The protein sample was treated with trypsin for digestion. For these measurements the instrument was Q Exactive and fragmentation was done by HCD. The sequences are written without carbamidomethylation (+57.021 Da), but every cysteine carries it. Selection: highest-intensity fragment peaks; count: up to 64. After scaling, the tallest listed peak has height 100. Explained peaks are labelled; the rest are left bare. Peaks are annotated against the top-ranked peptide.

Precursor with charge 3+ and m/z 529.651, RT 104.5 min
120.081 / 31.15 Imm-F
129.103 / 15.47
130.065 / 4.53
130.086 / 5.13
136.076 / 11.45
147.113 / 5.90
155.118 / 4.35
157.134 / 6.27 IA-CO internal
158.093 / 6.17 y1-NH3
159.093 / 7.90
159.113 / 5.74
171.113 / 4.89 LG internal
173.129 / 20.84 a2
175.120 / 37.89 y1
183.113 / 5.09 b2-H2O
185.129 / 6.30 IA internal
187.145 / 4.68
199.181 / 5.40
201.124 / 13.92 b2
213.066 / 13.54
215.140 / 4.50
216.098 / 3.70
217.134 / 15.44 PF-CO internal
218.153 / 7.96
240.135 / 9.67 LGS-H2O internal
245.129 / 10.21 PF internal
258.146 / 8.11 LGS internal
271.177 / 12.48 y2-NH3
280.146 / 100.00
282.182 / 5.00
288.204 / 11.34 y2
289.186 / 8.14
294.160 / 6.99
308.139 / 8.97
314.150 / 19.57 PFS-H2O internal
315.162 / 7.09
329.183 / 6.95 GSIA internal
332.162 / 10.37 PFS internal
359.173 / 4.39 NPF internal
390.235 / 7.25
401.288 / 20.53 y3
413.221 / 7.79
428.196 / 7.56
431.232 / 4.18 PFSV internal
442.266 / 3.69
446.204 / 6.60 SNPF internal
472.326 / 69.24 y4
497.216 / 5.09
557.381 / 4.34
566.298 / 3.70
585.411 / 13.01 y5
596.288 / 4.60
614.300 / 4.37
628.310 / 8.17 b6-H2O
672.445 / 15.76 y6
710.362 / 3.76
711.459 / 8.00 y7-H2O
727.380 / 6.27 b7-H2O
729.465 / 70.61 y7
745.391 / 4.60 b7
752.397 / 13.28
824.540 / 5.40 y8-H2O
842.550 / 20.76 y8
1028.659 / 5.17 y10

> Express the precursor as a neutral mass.
The neutral mass is 1585.931 Da, from (m/z − 1.00728) × 3.

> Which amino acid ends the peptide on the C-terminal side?
Arginine, symbol R.

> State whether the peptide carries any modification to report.
No.

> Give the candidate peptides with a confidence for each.
ISNPFSVLGSIAILR (99%)

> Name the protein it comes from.
Putative membrane protein (KsCSTR_37710, A0A2C9CJ30, Kuenenia stuttgartiensis), residues 399 to 413; it is shared, with other genes numbering 1.